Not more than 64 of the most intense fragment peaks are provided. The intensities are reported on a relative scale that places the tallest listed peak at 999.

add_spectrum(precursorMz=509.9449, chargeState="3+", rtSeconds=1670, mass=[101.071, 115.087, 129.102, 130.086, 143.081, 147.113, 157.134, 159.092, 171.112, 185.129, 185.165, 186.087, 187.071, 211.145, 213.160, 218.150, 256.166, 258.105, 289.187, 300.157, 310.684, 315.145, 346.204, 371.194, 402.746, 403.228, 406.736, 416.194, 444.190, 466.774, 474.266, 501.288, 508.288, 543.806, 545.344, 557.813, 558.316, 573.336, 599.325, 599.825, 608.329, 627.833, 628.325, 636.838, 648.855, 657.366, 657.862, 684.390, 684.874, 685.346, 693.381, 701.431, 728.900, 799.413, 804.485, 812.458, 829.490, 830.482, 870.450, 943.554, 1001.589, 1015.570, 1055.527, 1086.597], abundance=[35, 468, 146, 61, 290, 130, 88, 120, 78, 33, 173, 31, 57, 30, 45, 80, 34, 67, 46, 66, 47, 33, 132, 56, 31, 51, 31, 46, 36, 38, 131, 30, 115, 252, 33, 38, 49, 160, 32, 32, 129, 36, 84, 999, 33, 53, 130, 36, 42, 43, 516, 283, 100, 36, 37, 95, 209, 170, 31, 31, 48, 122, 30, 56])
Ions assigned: 147.113 is y1 +K | 218.150 is y2 +A | 289.187 is y3 +A | 403.228 is y4 +N | 474.266 is y5 +A | 573.336 is y6 +V | 701.431 is y7 +K | 829.490 is y8 +Q | 1015.570 is y9 +W | 508.288 is y9²⁺ | 1086.597 is y10 +A | 543.806 is y10²⁺ | 608.329 is y11²⁺ +E | 636.838 is y12²⁺ +G | 693.381 is y13²⁺ +L | 728.900 is y14²⁺ +A | 143.081 is b2 +AA | 256.166 is b3 +L | 129.102 is y1-H2O | 130.086 is y1-NH3 | 812.458 is y8-NH3 | 406.736 is y8-NH3²⁺ | 599.325 is y11-H2O²⁺ | 627.833 is y12-H2O²⁺ | 628.325 is y12-NH3²⁺ | 684.874 is y13-NH3²⁺ | 115.087 is a2 | 157.134 is internal-AL-CO | 171.112 is internal-LG | 185.129 is internal-AL | 186.087 is internal-AN | 187.071 is internal-GE | 300.157 is internal-LGE | 315.145 is internal-WQ | 371.194 is internal-ALGE | 444.190 is internal-GEAW | 101.071 is Q immonium | 159.092 is W immonium | 599.825 is y11-H2O²⁺ isotope
Putative peptide: AALGEAWQKVANAAK
Probability correct: 0.90
Not ruled out: nothing close
PTMs: none
Elemental formula: C68H110N20O20
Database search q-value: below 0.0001
Source protein: Uncharacterized protein (Amuc_0513, B2UNY1)
Species: Akkermansia muciniphila
Neutral mass: 1526.813 Da
Stretches of unproven order: none

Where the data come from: Sample organism: Akkermansia muciniphila ATCC BAA-835. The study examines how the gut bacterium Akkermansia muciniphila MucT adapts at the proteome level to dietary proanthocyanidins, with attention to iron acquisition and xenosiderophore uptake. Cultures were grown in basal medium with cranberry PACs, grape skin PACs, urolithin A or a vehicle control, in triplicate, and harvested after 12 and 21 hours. Recorded for this sample: strain: MucT (ATCC BAA-835); material: cells; medium: basal medium; treatment: vehicle control; time: 21 h. Cleaved with trypsin. Spectra were recorded on Orbitrap Exploris 480 using HCD fragmentation.